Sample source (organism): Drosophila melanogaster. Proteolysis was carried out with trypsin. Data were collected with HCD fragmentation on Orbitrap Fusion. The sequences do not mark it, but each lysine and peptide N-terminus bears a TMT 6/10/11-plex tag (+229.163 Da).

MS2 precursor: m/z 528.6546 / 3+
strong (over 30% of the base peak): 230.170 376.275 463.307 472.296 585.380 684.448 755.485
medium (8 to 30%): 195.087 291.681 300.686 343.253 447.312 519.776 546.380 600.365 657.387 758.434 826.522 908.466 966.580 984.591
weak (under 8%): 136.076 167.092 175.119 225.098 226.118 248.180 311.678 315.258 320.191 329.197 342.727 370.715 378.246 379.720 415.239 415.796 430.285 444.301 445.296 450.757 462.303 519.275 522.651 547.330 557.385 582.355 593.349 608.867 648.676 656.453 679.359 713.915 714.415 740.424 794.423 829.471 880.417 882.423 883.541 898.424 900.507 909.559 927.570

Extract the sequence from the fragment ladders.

The precursor's neutral mass is 1582.942 Da, given m/z 528.6546 and charge 3+.

y series from the C-terminal end, starting value H2O + H+ (19.018):
y1 376.275: +357.257 = K(+229.16)
y2 463.307: +87.032 = S
y3 600.365: +137.058 = H
y4 657.387: +57.022 = G
y5 758.434: +101.047 = T
y6 829.471: +71.037 = A
y7 900.507: +71.036 = A
Whole peptide (MH+) minus the last y ion: 683.44 = unidentified residues

For the b series, read from the N-terminus and start from a proton (1.007):
b1 343.253: +342.246 = L/I with the terminal +229.16
b2 472.296: +129.043 = E
b3 585.380: +113.084 = L/I
b4 684.448: +99.068 = V
b5 755.485: +71.037 = A
b6 826.522: +71.037 = A
b7 927.570: +101.048 = T
b8 984.591: +57.021 = G
Gap from the last b ion to MH+ - H2O: 581.35 = unidentified residues

The spectrum matches IELVAATGHSK, whose calculated mass is 1582.945 Da. Caveat: nothing in these steps tells L from I.

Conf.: confident
What each peak is:
167.092,internal GH-CO
195.087,internal GH
225.098,internal HS
230.170,whole tag
291.681,y3-H2O(2+)
300.686,y3(2+)
315.258,a1
320.191,y4-H2O(2+)
329.197,y4(2+)
343.253,b1
370.715,y5-H2O(2+)
376.275,y1
379.720,y5(2+)
415.239,y6(2+)
444.301,a2
445.296,y2-H2O
450.757,y7(2+)
463.307,y2
472.296,b2
522.651,precursor-H2O(3+)
557.385,a3
582.355,y3-H2O
585.380,b3
600.365,y3
656.453,a4
657.387,y4
684.448,b4
740.424,y5-H2O
755.485,b5
758.434,y5
826.522,b6
829.471,y6
900.507,y7
909.559,b7-H2O
927.570,b7
966.580,b8-H2O
984.591,b8